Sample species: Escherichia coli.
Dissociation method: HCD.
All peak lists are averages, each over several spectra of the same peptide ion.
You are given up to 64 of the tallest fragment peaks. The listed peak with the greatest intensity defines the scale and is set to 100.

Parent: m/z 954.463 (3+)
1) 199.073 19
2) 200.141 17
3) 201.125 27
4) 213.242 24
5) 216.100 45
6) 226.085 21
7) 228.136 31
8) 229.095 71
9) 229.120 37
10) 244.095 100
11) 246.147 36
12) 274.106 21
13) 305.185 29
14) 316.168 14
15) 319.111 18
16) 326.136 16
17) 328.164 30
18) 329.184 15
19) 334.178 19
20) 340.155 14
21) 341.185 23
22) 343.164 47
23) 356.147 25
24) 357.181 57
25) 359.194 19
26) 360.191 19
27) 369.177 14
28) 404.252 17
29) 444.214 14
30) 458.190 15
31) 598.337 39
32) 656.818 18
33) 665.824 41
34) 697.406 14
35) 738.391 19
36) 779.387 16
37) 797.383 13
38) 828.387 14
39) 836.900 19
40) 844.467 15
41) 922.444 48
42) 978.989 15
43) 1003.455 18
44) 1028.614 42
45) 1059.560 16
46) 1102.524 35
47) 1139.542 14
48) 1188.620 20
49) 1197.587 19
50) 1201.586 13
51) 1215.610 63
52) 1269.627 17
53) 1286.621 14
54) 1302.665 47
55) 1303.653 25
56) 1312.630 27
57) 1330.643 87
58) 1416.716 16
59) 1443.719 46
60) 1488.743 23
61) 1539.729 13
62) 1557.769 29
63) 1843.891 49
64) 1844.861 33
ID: NELSQYGILPEEWGGESQFVH[Carbamidomethyl]VSAK, very high
Share of listed intensity explained: 41% | Backbone bonds with an ion: 14 of 24 | Protein: Translation initiation factor IF-2 (infB, P0A705) | Position in protein: 512-536 | Organism: Escherichia coli | Stretches of unproven order: N1-E2, Q5-I8, P10-E12, S17-Q18, S23-K25
Fragment matches:
  305.185 y3 +SAK
  404.252 y4 +V
  598.337 y5 +H[Carbamidomethyl]
  697.406 y6 +V
  844.467 y7 +F
  1059.560 y9 +SQ
  1188.620 y10 +E
  1302.665 y12 +GG
  1488.743 y13 +W
  1843.891 y16 +PEE
  922.444 y16(2+)
  978.989 y17(2+) +L
  244.095 b2 +NE
  357.181 b3 +L
  444.214 b4 +S
  200.141 y2-H2O
  201.125 y2-NH3
  226.085 b2-H2O
  340.155 b3-NH3
  216.100 a2
  329.184 a3
  274.106 internal GES
  334.178 internal YGI
  356.147 internal PEE
  1303.653 y12 13C